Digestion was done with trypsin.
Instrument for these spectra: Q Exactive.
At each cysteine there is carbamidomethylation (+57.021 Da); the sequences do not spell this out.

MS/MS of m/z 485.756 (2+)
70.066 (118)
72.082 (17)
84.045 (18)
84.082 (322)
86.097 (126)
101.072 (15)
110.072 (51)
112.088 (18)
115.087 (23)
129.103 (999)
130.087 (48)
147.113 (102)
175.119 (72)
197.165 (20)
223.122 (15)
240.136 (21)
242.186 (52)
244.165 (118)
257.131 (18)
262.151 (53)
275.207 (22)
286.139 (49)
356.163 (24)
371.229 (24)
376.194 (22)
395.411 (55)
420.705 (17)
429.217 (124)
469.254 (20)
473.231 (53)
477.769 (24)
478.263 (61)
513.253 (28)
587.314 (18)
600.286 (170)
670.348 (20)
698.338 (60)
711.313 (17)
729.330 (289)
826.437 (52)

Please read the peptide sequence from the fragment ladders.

The uncharged mass of the precursor at m/z 485.756 (2+) is 969.497 Da.

The y ladder begins at 19.018 (water plus a proton) and is read from the C-terminus:
y1 175.119: +156.101 = R
y2 262.151: +87.032 = S
y3 376.194: +114.043 = N
y4 513.253: +137.059 = H
y5 600.286: +87.033 = S
y6 729.330: +129.044 = E
Mass difference, last y ion to MH+: 241.17 = a mass that would fit K + L/I

b series, reading in from the N-terminus, initial value a proton (1.007):
b2 242.186: +241.179 = a mass that would fit K + L/I
b3 371.229: +129.043 = E

Putting the steps together: <241.179>ESHNSR. This is not a full sequence.

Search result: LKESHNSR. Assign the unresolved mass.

241.179 Da is LK, whose residues add up to 241.179.
The peptide's calculated mass is 969.499 Da.

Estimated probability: 99%
Annotation: {"y(1)": 175.119, "y(2)": 262.151, "y(3)": 376.194, "y(4)": 513.253, "y(4)(2+)": 257.131, "y(5)": 600.286, "y(6)": 729.330, "y(7)(2+)": 429.217, "b(2)": 242.186, "b(3)": 371.229, "y(6)-18": 711.313, "y(6)-18(2+)": 356.163, "y(7)-17(2+)": 420.705, "Imm-E-18": 84.045, "Imm-K-17": 84.082, "Imm-L/I": 86.097, "Imm-H": 110.072, "Imm-R-17": 112.088}